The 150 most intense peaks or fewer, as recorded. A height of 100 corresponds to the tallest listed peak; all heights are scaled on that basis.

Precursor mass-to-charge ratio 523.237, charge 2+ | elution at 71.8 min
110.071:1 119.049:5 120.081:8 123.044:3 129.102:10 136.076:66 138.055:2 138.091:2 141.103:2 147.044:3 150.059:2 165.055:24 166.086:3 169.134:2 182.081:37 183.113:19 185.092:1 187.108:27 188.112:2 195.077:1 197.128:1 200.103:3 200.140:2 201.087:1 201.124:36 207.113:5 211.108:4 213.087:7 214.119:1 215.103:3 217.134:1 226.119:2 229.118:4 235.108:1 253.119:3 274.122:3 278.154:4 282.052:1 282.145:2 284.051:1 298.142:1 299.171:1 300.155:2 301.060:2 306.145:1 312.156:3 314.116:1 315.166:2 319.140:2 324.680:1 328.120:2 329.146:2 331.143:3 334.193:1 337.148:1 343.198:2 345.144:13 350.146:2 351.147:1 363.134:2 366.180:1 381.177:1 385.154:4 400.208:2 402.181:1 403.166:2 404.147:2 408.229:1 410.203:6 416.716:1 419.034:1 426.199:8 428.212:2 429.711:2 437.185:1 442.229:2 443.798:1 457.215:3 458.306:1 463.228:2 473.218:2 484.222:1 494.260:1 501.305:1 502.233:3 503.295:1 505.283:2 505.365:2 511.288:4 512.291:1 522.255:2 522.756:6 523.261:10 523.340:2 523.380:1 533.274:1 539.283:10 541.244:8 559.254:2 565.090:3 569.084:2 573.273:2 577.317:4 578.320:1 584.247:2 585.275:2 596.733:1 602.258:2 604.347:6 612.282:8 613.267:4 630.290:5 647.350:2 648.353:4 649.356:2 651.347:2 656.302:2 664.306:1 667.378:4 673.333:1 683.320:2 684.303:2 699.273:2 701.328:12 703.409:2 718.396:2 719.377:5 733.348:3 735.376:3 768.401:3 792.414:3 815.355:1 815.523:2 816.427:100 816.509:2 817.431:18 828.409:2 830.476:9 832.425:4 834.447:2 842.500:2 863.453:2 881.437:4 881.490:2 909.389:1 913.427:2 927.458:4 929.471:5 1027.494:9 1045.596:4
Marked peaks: 182.081: y1 +Y | 345.144: y2 +Y | 229.118: b2 +EV | 300.155: b3 +A | 428.212: b4 +Q | 559.254: b5 +M | 630.290: b6 +A | 701.328: b7 +A | 211.108: b2-H2O | 282.145: b3-H2O | 410.203: b4-H2O | 541.244: b5-H2O | 612.282: b6-H2O | 613.267: b6-NH3 | 683.320: b7-H2O | 684.303: b7-NH3 | 201.124: a2 | 673.333: a7 | 274.122: int(MAA) | 299.171: int(VAQ) | 306.145: int(AAY) | 331.143: int(AQM) | 402.181: int(AQMA) | 437.185: int(MAAY) | 136.076: imm Y
Sequences that fit:
- EVAQMAAYY | firm
Modified residues: none; Elemental formula: C47H68N10O15S; Monoisotopic mass: 1044.4586 Da; Matched intensity: 31%; Protein match: Replication factor C subunit 3 (RFC3, P40938); Residues: 310-318; Species: Homo sapiens; Measured neutral mass: 1044.459 Da; Residues the ladder does not order: E1-V2

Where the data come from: The sample was obtained from Homo sapiens. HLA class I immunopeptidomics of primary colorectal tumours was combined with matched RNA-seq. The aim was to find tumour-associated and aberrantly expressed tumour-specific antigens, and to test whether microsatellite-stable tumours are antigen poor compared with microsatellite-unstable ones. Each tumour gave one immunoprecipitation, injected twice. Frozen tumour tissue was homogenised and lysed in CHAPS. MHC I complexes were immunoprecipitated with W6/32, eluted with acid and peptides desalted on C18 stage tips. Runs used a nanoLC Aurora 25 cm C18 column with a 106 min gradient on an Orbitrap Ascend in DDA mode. Sample details: material: primary tumor tissue (colon); clinical group: colorectal adenocarcinoma; extract: HLA class I peptides (W6/32 immunoprecipitation). There was no protease digestion in this experiment. Data were collected on Orbitrap Ascend.